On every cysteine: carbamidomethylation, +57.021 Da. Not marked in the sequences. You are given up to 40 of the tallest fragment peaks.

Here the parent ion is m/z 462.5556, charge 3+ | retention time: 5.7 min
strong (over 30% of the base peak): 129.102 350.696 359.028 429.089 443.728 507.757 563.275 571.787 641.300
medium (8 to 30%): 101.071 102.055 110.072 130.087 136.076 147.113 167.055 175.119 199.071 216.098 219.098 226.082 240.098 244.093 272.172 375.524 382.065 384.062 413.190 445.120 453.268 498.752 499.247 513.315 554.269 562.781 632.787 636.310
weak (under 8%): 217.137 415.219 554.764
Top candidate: NEQQGEGSQRPR [99%]
Mass error: +0.4 ppm | Intensity explained: 46% | Cleavages seen: 8 of 11 | Neutral mass: 1384.645 Da | Residues whose order the peaks leave open: G7-R10
Peak identities: 101.071 = immonium Q | 102.055 = immonium E | 175.119 = y1 | 216.098 = a2 | 226.082 = b2-H2O | 244.093 = b2 | 272.172 = y2 | 350.696 = y6^2+ | 415.219 = y7^2+ | 443.728 = y8^2+ | 498.752 = y9-H2O^2+ | 499.247 = y9-NH3^2+ | 507.757 = y9^2+ | 562.781 = y10-H2O^2+ | 563.275 = y10-NH3^2+ | 571.787 = y10^2+ | 636.310 = y11^2+

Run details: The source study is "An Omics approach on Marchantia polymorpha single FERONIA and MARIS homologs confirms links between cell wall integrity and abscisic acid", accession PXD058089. Species of origin: Marchantia polymorpha. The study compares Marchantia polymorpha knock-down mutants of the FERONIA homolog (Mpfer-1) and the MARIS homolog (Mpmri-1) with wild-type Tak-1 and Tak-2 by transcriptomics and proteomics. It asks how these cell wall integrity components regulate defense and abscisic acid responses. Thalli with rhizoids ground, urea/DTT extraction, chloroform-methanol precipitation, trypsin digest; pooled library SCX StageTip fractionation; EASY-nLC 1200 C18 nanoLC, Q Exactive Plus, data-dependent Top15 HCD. Recorded for this sample: run type: fraction series; material: thallus with rhizoids; pooled conditions: Tak-1, Tak-2, Mpfer-1, Mpmri-1; extract: strong cation exchange fractionation; fraction: SCX fraction 8. The protease used was trypsin. Instrument: Q Exactive Plus, HCD.